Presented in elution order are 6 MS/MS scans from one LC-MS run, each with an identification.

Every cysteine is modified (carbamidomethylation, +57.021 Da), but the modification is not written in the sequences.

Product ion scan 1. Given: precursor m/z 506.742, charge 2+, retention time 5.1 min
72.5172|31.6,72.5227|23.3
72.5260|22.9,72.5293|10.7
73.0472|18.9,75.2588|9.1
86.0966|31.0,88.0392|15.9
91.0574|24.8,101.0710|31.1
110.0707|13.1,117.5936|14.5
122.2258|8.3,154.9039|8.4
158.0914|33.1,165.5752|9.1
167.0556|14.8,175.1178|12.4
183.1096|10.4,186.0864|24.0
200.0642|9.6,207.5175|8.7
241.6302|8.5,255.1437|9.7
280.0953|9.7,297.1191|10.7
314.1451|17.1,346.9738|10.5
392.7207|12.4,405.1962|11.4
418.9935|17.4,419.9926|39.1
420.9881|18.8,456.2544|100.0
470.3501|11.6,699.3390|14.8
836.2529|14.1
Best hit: NAQAGDPSPR
Probability: 90%
Modified residues: none | Organism: Nitrospira moscoviensis | Neutral mass: 1011.469 Da
Fragment annotation:
ion	m/z
y4	456.25
a2	158.09
Q immonium	101.07
b2	186.09
b3	314.15
D immonium	88.04
y7	699.34
y1	175.12
y8-H2O^2+	405.20
b3-NH3	297.12
y2-NH3	255.14

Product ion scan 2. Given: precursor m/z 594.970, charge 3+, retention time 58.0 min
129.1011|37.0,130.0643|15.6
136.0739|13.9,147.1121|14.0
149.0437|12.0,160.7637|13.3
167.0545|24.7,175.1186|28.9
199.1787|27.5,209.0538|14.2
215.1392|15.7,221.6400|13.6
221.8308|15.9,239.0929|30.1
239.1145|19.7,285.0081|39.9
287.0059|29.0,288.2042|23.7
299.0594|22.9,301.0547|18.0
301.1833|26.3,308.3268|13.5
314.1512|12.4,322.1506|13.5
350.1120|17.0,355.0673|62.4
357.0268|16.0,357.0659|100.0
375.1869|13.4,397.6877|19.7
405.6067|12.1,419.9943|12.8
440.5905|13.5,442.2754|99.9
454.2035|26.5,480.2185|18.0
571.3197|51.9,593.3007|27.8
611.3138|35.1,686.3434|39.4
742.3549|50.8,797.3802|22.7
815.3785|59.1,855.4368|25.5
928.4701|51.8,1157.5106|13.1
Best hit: HTTASIMIIEDEPGIR
Probability: 99%
Modified residues: none | Organism: Nitrospira moscoviensis | Neutral mass: 1781.888 Da
Fragment annotation:
ion	m/z
y4	442.28
y7	815.38
y5	571.32
y8	928.47
b7	742.35
y6	686.34
b6	611.31
y1	175.12
b6-H2O	593.30
b8	855.44
y2	288.20
y7-H2O	797.38
b2	239.11
b5-H2O	480.22
y4^2+	221.64
b3-H2O	322.15

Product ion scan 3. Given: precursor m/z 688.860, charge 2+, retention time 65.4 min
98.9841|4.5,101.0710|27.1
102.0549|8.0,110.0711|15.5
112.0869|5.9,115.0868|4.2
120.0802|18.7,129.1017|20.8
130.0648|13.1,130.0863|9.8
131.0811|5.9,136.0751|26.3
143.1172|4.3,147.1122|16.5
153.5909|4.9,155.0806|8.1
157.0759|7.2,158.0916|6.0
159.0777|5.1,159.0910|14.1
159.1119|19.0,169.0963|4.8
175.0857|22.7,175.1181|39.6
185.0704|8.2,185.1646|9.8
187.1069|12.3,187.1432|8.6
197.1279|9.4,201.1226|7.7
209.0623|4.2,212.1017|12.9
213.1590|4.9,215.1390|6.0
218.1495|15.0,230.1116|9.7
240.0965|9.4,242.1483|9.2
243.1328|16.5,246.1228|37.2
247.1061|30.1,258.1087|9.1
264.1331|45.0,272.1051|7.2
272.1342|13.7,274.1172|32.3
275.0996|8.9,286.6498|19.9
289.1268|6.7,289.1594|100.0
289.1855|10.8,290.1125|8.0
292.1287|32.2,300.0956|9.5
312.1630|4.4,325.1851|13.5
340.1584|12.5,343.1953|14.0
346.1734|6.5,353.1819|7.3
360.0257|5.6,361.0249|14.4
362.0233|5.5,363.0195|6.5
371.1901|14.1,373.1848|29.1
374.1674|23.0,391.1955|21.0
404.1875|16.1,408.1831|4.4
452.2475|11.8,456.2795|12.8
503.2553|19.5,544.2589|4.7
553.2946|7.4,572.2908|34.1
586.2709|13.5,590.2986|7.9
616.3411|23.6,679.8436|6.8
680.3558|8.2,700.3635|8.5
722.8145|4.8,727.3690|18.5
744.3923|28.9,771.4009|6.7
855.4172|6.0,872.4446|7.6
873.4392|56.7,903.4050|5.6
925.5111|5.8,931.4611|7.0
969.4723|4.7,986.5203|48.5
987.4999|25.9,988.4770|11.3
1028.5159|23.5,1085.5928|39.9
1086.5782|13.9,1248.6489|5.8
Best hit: QYVIEQLVDNR
Probability: 99%
Modified residues: none | Organism: Nitrospira moscoviensis | Neutral mass: 1375.705 Da
Fragment annotation:
ion	m/z
y2	289.16
y7	873.44
y8	986.52
a2	264.13
y9	1085.59
y1	175.12
b2-H2O	274.12
b2	292.13
b3-H2O	373.18
y6	744.39
a1	101.07
Y immonium	136.08
y5	616.34
b3-NH3	374.17
b3	391.20
y4	503.26
y6-NH3	727.37
internal IE	243.13
y3	404.19
internal IEQ	371.19
y2-NH3	272.13
internal VI-CO	185.16
internal EQ-CO	230.11
internal EQ-H2O	240.10
internal QL	242.15
internal EQ	258.11
b2-NH3	275.10
precursor-NH3^2+	680.36
E immonium	102.05
internal IEQ-H2O	353.18
precursor-H2O^2+	679.84
internal IE-CO	215.14
y1-NH3	158.09
y7-H2O	855.42
R-NH3 immonium	112.09
y10	1248.65
internal VI	213.16

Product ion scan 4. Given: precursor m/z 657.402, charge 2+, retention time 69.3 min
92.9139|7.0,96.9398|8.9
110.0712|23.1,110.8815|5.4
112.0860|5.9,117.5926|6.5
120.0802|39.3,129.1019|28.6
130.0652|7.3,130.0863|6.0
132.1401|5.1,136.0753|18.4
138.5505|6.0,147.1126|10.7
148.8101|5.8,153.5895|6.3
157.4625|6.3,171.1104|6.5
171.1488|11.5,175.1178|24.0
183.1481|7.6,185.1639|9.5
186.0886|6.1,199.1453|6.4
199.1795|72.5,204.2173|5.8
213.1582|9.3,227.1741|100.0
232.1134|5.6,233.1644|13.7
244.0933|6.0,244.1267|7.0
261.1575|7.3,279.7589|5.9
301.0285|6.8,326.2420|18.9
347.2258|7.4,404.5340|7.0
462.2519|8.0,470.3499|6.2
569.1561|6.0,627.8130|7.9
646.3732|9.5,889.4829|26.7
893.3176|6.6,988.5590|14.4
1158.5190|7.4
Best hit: LLVVGSVALDTVK
Probability: 99%
Modified residues: none | Organism: Nitrospira moscoviensis | Neutral mass: 1312.789 Da
Fragment annotation:
ion	m/z
b2	227.17
a2	199.18
y1-H2O	129.10
y9	889.48
b3	326.24
y10	988.56
y1	147.11
y6	646.37
internal LV-CO	185.16
internal LV	213.16
y4	462.25
y3	347.23
internal VGS	244.13
internal VA	171.11
y1-NH3	130.09

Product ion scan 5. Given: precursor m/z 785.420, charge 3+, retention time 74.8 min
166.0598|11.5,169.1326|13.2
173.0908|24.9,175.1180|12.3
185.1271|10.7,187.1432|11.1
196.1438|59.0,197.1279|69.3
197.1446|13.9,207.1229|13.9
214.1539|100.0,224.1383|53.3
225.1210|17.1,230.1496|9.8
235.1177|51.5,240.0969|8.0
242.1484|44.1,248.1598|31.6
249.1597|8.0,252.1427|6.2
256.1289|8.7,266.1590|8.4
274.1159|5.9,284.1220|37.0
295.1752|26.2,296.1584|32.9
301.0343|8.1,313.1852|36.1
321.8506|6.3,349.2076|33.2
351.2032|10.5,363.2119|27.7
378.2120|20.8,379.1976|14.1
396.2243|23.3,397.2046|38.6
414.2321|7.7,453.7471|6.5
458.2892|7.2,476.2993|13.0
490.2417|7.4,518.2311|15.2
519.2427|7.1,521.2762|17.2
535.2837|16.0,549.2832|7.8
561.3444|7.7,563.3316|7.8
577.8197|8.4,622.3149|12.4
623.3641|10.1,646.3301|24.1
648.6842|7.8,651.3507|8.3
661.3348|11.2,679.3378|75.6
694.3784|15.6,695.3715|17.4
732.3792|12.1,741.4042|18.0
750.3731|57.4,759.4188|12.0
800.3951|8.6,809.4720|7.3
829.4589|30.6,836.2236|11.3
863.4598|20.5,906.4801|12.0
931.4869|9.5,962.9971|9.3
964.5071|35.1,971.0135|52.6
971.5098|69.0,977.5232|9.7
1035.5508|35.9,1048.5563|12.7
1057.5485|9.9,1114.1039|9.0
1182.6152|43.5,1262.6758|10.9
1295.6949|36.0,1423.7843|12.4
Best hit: QLATPGEPHKLFATLAGSWTTK
Probability: 99%
Modified residues: none | Organism: Nitrospira moscoviensis | Neutral mass: 2353.238 Da
Fragment annotation:
ion	m/z
a2	214.15
y6	679.34
y18^2+ 13C	971.51
y7	750.37
b2-H2O	224.14
y18^2+	971.01
internal PH	235.12
b2	242.15
y11	1182.62
b4-NH3	397.20
internal PGE	284.12
b3	313.19
y12	1295.69
y10	1035.55
y9	964.51
y3	349.21
b3-NH3	296.16
y2	248.16
y15^2+	829.46
internal PHK	363.21
b3-H2O	295.18
internal AT	173.09
internal PGEPHK	646.33
b4-H2O	396.22
y8	863.46
b10-H2O^2+	521.28
b2-NH3	225.12
y4	535.28
internal PGEPH	518.23
internal PH-CO	207.12
internal PHKL	476.30
y20-NH3^2+	1048.56
y13	1423.78
y5	622.31
y6-H2O	661.33
internal LA	185.13
internal PHKLF	623.36
y2-H2O	230.15
internal TPG	256.13
b11-H2O^2+	577.82
internal HK	266.16
b12-H2O^2+	651.35
b4	414.23
internal SW	274.12

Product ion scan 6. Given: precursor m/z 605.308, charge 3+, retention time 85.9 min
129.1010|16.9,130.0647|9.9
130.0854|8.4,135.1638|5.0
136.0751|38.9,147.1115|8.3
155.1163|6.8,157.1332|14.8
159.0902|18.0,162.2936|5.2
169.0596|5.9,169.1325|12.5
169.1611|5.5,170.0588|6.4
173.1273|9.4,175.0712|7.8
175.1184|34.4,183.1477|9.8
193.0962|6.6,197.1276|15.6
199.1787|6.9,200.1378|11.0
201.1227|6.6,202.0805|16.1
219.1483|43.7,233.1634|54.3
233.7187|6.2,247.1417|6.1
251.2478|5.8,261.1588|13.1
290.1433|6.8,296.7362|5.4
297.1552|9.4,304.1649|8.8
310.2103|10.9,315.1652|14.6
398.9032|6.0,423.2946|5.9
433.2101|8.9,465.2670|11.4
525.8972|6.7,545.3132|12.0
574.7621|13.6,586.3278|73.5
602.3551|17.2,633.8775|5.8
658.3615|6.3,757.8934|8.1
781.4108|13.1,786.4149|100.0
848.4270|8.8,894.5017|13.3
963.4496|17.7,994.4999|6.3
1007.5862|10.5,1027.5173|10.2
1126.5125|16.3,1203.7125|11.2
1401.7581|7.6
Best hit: FLLSNLYDFDPAKDR
Probability: 99%
Modified residues: none | Organism: Nitrospira moscoviensis | Neutral mass: 1812.902 Da
Fragment annotation:
ion	m/z
y5	586.33
a2	233.16
Y immonium	136.08
y1	175.12
y8	963.45
y9	1126.51
internal LSN	315.17
b2	261.16
internal LSN-H2O	297.16
y7	848.43
y2	290.14

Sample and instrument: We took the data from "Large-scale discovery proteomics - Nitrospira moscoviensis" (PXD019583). The sample comes from Nitrospira moscoviensis. Sample details: run type: fraction series; strain: M-1; genome: NZ_CP011801.1; material: cells; medium: NOB mineral salts medium with nitrite; setting: membrane bioreactor, steady state; extract: soluble protein fraction, high pH reversed-phase fractionated; fraction: high pH fraction 8. Peptides were generated by digestion with trypsin. Recorded on Q Exactive.